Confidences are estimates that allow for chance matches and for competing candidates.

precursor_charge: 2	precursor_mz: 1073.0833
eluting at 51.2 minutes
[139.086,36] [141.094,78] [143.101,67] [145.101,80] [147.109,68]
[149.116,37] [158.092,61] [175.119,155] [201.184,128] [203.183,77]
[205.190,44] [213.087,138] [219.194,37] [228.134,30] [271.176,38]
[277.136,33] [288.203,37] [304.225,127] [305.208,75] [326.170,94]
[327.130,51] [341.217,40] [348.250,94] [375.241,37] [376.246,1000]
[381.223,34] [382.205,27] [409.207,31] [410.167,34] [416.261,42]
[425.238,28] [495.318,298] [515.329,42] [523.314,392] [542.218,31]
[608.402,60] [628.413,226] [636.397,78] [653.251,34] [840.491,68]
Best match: [+304.2054]-AFLPDNTNQPDIVQLR
Match probability: 0.99
Also possible: none
Molecular formula: C88[13C]7H153N26[15N]O29; Calculated monoisotopic mass: 2144.1533 Da; Precursor mass error: -0.6 ppm; Share of listed intensity explained: 75%; Bond coverage: 9 of 15; Observed mass: 2144.152 Da
Assignments: [(175.119, "y1"), (288.203, "y2"), (416.261, "y3"), (515.329, "y4"), (628.413, "y5"), (840.491, "y7"), (376.246, "b1"), (523.314, "b2"), (636.397, "b3"), (158.092, "y1-NH3"), (271.176, "y2-NH3"), (348.250, "a1"), (495.318, "a2"), (608.402, "a3"), (213.087, "int PD"), (228.134, "int VQ"), (326.170, "int LPD"), (327.130, "int PDN"), (341.217, "int IVQ"), (425.238, "int PDIV"), (542.218, "int PDNTN"), (305.208, "tag ion")]

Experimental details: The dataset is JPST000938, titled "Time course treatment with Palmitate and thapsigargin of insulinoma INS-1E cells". The sample under study is from Rattus rattus. Enzyme used for proteolysis: trypsin. Instrument = LTQ Orbitrap Velos; fragmentation = HCD.